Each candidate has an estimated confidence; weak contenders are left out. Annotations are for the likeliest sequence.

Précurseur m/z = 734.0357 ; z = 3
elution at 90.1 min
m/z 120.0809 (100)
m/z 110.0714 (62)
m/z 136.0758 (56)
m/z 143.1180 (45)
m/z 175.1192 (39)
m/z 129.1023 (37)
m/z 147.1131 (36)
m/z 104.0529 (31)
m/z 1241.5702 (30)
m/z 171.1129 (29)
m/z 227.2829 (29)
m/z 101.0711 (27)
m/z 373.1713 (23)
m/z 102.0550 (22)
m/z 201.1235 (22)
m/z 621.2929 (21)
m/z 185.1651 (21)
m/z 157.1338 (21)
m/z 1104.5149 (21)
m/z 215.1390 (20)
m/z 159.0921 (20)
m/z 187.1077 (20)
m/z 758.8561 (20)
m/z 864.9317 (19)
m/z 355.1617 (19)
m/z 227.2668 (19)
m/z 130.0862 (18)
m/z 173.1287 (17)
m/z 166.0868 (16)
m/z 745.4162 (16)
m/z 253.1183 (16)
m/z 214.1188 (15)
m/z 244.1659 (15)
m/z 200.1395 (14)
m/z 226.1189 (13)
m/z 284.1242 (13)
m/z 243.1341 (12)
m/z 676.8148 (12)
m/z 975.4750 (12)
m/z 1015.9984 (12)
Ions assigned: imm(Q) (101.0711) | imm(E) (102.0550) | imm(H) (110.0714) | imm(F) (120.0809) | a2 (143.1180) | b2 (171.1129) | internal VT-CO (173.1287) | y1 (175.1192) | internal SV (187.1077) | internal VT (201.1235) | internal TI (215.1390) | b4-H2O (355.1617) | b4 (373.1713) | y10 2+ (621.2929) | y11-NH3 2+ (676.8148) | y6 (745.4162) | y12 2+ (758.8561) | y14 2+ (864.9317) | y8 (975.4750) | y9 (1104.5149) | y10 (1241.5702)
First choice: VADSVLVFQHEDDEQVTIR
Assignment confidence: 50%
Could also be: VADSVLVFQHEDDEQITVR (confidence 45%)
Another sequence also explains some of the peaks.
Measured neutral mass: 2199.085 Da

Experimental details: Proteins were proteolysed with trypsin. The experiment used HCD for fragmentation.